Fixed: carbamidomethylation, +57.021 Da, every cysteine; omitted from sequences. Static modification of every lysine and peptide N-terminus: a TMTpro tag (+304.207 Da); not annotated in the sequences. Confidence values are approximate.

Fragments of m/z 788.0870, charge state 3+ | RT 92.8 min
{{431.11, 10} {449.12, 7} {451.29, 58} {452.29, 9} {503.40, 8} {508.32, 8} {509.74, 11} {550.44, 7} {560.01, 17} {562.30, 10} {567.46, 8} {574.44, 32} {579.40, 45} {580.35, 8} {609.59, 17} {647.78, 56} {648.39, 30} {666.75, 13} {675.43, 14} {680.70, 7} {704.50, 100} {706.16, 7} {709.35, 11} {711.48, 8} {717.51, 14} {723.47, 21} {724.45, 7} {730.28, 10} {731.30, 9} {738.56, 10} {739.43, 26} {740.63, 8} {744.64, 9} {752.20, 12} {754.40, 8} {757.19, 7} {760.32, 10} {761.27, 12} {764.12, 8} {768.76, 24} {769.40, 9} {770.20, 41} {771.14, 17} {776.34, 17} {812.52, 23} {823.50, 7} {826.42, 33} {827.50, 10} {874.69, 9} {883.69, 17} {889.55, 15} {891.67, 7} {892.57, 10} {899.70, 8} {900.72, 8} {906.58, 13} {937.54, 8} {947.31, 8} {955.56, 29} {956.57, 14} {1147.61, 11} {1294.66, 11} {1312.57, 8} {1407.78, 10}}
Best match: DGVVTIEEFIESCQK - near certain
Mods: only the fixed ones
Precursor mass error: +0.4 ppm
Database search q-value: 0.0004
Protein: A-type potassium channel modulatory protein KCNIP2 (KCNIP2, Q9NS61)
Protein's organism: Homo sapiens
Neutral mass: 2361.239 Da
Stretches of unproven order: D1-V4
Matched peaks: y1 = 451.29, y1 isotope = 452.29, b7²⁺ = 509.74, b8²⁺ = 574.44, y2 = 579.40, y2 isotope = 580.35, b9²⁺ = 647.78, b4 = 675.43, b10²⁺ = 704.50, y3 = 739.43, y3 isotope = 740.63, b11²⁺ = 769.40, b5 = 776.34, b12²⁺ = 812.52, y4 = 826.42, y4 isotope = 827.50, b13-H2O²⁺ = 883.69, b6 = 889.55, b13²⁺ = 892.57, y5-H2O = 937.54, y5 = 955.56, b8 = 1147.61, b9 = 1294.66, b10 = 1407.78

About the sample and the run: The sample analysed here came from Homo sapiens. Experimental condition: material: retina (macular punch inferior to fovea); mixed in multiplex: post-mortem interval 12 h and 18 h, 7 donors; fraction: high pH fraction 26% acetonitrile. Proteins were subjected to digestion with trypsin. Fragment spectra were generated by CID and measured on Orbitrap Eclipse. The fragment scans are low resolution (about ±0.5 m/z).